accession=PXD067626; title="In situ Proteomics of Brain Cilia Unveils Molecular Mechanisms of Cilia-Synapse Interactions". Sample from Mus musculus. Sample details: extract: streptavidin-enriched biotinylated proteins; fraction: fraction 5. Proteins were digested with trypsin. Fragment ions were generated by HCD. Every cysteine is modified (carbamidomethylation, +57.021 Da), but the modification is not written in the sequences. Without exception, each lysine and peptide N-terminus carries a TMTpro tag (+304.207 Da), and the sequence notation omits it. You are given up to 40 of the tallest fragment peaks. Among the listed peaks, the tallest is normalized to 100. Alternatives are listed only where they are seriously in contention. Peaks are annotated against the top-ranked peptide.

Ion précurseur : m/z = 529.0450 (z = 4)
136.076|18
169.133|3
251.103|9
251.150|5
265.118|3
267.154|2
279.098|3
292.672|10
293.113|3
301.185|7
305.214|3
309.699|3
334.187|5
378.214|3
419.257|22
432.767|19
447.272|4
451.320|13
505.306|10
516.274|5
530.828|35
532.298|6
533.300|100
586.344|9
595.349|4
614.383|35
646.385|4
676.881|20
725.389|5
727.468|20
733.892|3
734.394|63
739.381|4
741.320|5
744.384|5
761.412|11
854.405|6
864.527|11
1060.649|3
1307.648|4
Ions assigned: 451.320 y1 +K | 614.383 y2 +Y | 727.468 y3 +L | 864.527 y4 +H | 432.767 y4 2+ | 1060.649 y6 +PV | 530.828 y6 2+ | 595.349 y7 2+ +E | 676.881 y8 2+ +Y | 734.394 y9 2+ +D | 419.257 b1 +N | 533.300 b2 +N | 646.385 b3 +I | 761.412 b4 +D | 586.344 y7-H2O 2+ | 725.389 y9-H2O 2+ | 516.274 b2-NH3 | 744.384 b4-NH3 | 505.306 a2 | 251.103 DY-CO internal | 251.150 HL internal | 265.118 YE-CO internal | 279.098 DY internal | 293.113 YE internal | 334.187 PVH internal | 447.272 PVHL internal | 136.076 Y immonium | 305.214 tag ion
Hits:
1) NNIDYEPVHLYK (confidence 0.99)
Modifications: only the fixed ones | Intensity explained: 89%